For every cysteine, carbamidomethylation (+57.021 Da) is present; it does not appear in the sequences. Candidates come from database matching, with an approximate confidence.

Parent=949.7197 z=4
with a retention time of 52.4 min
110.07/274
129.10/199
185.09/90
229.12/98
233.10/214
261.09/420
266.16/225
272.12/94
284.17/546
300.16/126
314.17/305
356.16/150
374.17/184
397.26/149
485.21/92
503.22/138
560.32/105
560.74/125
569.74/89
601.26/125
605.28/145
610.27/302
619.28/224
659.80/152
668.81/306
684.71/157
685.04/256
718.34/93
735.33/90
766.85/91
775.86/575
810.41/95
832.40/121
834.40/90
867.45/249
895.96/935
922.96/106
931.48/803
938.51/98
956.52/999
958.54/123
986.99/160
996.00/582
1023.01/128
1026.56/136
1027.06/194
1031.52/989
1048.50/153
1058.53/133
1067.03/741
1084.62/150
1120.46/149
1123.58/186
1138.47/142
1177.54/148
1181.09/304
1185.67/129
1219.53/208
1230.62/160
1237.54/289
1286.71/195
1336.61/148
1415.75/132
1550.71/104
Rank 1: EMIESM[+15.9949]KEGSVVVDLAAEAGGNFETTKPGELYIHK (confidence 99%)
Calculated monoisotopic mass: 3794.8383 Da; Share of listed intensity explained: 88%; Organism: Homo sapiens; Stretches of unproven order: E1-M2, S5-S10, G21-F23, P28-L31, H34-K35
Annotated peaks:
y2	284.17
y3	397.26
y4	560.32
y8	956.52
y9	1084.62
y10	1185.67
y11	1286.71
y12	1415.75
y15 2+	867.45
y16 2+	895.96
y17 2+	931.48
y18 2+	996.00
y19 2+	1031.52
y20 2+	1067.03
y21 2+	1123.58
y22 2+	1181.09
y23 2+	1230.62
b2	261.09
b3	374.17
b4	503.22
b10	1138.47
b10 2+	569.74
b11	1237.54
b11 2+	619.28
b12	1336.61
b12 2+	668.81
b13 2+	718.34
b14	1550.71
b14 2+	775.86
b15 2+	832.40
y1-H2O	129.10
y2-H2O	266.16
y8-H2O	938.51
y17-NH3 2+	922.96
y18-H2O 2+	986.99
y19-NH3 2+	1023.01
y20-NH3 2+	1058.53
b3-H2O	356.16
b4-H2O	485.21
b10-H2O	1120.46
b10-H2O 2+	560.74
b11-H2O	1219.53
b11-H2O 2+	610.27
b12-H2O 2+	659.80
b14-H2O 2+	766.85
a2	233.10
int. DL	229.12
int. AAE	272.12
int. DLA	300.16
int. VVD	314.17
imm H	110.07

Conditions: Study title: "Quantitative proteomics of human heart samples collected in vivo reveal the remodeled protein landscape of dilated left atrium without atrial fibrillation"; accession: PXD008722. The sample was obtained from Homo sapiens. For digestion, trypsin was used. How were the spectra acquired? On Q Exactive, using HCD.